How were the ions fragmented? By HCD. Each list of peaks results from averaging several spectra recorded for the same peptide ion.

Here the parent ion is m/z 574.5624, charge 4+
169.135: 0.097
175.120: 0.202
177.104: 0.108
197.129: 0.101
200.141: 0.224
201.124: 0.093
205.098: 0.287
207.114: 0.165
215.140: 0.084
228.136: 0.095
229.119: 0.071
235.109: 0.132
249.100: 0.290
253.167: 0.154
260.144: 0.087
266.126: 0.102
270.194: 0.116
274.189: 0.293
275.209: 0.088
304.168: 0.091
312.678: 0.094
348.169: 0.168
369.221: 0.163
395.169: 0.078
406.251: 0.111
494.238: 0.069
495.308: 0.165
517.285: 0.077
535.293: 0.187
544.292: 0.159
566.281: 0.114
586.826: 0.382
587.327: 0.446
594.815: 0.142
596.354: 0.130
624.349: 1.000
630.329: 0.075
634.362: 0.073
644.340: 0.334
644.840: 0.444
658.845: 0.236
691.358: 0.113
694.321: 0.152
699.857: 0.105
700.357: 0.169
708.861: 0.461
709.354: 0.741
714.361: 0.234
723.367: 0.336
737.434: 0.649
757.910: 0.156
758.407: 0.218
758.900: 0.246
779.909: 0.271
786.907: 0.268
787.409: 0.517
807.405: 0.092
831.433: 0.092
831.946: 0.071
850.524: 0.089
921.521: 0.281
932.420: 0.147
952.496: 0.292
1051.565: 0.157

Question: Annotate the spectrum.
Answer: y2 +KK (275.209) | y3 +M (406.251) | y4 +E (535.293) | y5 +V (634.362) | y8 +GNF (952.496) | y9 +V (1051.565) | y10^2 +H (594.815) | y11^2 +A (630.329) | y12^2 +G (658.845) | y13^2 +E (723.367) | y14^2 +L (779.909) | b2 +LR (270.194) | b5 +PGA (495.308) | b6 +E (624.349) | b6^2 (312.678) | b7 +L (737.434) | b7^2 (369.221) | b8 +L (850.524) | b15^2 (757.910) | y4-H2O (517.285) | y13-H2O^2 (714.361) | b2-NH3 (253.167) | b3-H2O^2 (175.120) | b6-NH3^2 (304.168) | a6 (596.354) | internal-GAH (266.126) | internal-EGAH (395.169) | b15^2 isotope (758.407) | b15^2 2nd isotope (758.900)

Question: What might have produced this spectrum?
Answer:
1. LRPGAELLEGAHVGNFVEMKK, 0.99